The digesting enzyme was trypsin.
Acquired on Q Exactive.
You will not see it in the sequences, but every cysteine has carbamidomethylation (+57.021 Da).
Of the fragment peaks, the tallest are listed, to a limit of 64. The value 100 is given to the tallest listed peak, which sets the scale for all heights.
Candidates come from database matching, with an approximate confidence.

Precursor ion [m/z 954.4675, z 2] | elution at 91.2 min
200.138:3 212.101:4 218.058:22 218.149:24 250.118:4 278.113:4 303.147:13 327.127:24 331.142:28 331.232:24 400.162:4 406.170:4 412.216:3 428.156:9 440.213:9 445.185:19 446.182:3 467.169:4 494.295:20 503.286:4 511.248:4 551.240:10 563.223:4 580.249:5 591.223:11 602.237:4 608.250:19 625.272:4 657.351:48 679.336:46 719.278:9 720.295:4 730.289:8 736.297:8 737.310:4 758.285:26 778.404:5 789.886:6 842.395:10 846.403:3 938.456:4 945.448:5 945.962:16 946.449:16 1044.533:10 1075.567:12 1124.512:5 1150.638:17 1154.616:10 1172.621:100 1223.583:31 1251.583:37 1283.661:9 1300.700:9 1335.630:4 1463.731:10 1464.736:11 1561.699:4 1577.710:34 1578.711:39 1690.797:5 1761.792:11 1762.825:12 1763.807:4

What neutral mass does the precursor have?
That works out to 1906.920 Da: (m/z − 1.00728) × 2.

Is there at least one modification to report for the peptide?
No, there is none to report.

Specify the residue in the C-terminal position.
Lysine (K)

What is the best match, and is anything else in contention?
  CGINYQAPTFVPGGDLAK: strong
  CGINYQPATFVPGGDLAK: very weak
Two adjacent residues could be the other way round.

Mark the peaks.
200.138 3 y2-H2O
212.101 4 PGG internal
218.058 22 b2
218.149 24 y2
250.118 4 NY-CO internal
278.113 4 NY internal
303.147 13 a3
327.127 24 PGGD internal
331.142 28 b3
331.232 24 y3
400.162 4 unknown
406.170 4 NYQ internal
412.216 3 unknown
428.156 9 b4-NH3
440.213 9 PGGDL internal
445.185 19 b4
446.182 3 unknown
467.169 4 unknown
494.295 20 unknown
503.286 4 y5
511.248 4 PGGDLA internal
551.240 10 unknown
563.223 4 unknown
580.249 5 a5
591.223 11 b5-NH3
602.237 4 unknown
608.250 19 b5
625.272 4 unknown
657.351 48 y7
679.336 46 unknown
719.278 9 b6-NH3
720.295 4 unknown
730.289 8 unknown
736.297 8 b6
737.310 4 unknown
758.285 26 unknown
778.404 5 unknown
789.886 6 unknown
842.395 10 unknown
846.403 3 unknown
938.456 4 unknown
945.448 5 p-H2O++
945.962 16 p-NH3++
946.449 16 unknown
1044.533 10 unknown
1075.567 12 unknown
1124.512 5 unknown
1150.638 17 unknown
1154.616 10 y12-H2O
1172.621 100 y12
1223.583 31 a11
1251.583 37 b11
1283.661 9 y13-NH3
1300.700 9 y13
1335.630 4 unknown
1463.731 10 y14
1464.736 11 y14 iso1
1561.699 4 unknown
1577.710 34 b15
1578.711 39 b15 iso1
1690.797 5 b16
1761.792 11 b17
1762.825 12 unknown
1763.807 4 unknown

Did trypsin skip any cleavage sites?
No missed cleavages.